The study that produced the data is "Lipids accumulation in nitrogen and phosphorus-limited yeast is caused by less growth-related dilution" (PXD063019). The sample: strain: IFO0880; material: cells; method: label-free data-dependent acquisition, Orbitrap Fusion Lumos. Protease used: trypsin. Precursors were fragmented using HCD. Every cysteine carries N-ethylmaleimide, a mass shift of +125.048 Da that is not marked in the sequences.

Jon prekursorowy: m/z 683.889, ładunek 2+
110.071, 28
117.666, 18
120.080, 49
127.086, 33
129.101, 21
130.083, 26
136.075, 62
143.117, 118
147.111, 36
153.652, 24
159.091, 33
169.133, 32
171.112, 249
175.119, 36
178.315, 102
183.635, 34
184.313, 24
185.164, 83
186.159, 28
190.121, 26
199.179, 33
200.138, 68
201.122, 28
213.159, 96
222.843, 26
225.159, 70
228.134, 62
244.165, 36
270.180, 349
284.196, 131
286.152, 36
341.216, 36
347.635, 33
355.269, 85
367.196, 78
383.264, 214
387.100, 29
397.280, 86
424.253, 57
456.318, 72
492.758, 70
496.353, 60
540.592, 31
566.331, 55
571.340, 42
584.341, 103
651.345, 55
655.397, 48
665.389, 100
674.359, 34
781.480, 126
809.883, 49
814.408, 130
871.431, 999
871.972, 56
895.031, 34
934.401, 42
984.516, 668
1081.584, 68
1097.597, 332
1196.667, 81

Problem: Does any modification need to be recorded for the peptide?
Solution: No, there is none to report.

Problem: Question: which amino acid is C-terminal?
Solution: K, that is, lysine.

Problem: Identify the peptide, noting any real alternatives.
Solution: VAVLIGYNGIGYK, 99%

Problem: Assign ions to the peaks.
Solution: 871.431: y8 | 984.516: y9 | 270.180: b3 | 1097.597: y10 | 171.112: b2 | 383.264: b4 | 284.196: internal AVL | 814.408: y7 | 143.117: a2 | 213.159: internal VL | 397.280: internal AVLI | 355.269: a4 | 185.164: internal VL-CO | 1196.667: y11 | 367.196: y3 | 492.758: y9^2 | 136.075: immonium Y | 228.134: internal GIG | 496.353: b5 | 651.345: y6 | 147.111: y1 | 129.101: y1-H2O